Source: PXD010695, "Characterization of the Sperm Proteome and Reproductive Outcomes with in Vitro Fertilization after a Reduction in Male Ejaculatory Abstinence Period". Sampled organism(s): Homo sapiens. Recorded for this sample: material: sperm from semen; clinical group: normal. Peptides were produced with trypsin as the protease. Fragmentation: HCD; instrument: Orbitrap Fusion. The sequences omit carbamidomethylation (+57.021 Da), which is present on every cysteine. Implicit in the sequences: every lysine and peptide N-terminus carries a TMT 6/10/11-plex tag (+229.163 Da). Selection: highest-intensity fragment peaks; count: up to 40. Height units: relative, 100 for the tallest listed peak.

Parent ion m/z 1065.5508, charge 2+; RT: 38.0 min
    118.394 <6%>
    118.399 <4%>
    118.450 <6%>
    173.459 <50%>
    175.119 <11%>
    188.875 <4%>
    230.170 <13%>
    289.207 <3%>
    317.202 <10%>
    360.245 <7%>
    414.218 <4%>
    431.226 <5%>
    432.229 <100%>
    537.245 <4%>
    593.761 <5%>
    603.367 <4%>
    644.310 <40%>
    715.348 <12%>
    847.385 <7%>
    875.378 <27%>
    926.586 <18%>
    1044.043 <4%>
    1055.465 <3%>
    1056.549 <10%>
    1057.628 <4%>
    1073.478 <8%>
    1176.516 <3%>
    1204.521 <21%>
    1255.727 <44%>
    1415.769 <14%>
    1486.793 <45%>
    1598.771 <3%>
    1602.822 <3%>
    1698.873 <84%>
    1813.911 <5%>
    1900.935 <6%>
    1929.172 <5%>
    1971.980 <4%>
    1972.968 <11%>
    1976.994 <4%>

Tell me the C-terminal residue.
The residue is arginine (R).

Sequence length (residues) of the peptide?
It has 17 residues.

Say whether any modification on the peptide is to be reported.
Modifications to report: none.

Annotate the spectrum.
175.119 [y1+ +R], 603.367 [y5+], 926.586 [y8+ +PLL], 1057.628 [y9+ +M], 1255.727 [y11+ +PT], 1415.769 [y12+ +C], 1486.793 [y13+ +A], 1698.873 [y15+ +PD], 1813.911 [y16+ +D], 317.202 [b1+ +S], 432.229 [b2+ +D], 644.310 [b4+ +PD], 715.348 [b5+ +A], 875.378 [b6+ +C], 1073.478 [b8+ +PT], 1204.521 [b9+ +M], 1598.771 [b13+], 414.218 [b2-H2O+], 1055.465 [b8-H2O+], 289.207 [a1+], 847.385 [a6+], 1056.549 [precursor-H2O++], 230.170 [tag ion]

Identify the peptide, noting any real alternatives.
SDPDACPTMPLLAMLLR
Estimated confidence: confident, 99%

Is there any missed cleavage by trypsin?
No site was missed.

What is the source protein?
Gem-associated protein 4 (GEMIN4, P57678), residues 205 to 221.

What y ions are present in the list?
y1, y5, y8, y9, y11, y12, y13, y15 and y16.

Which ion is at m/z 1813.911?
m/z 1813.911, ion y16+, the last 16 residues (DPDACPTMPLLAMLLR), charge 1+.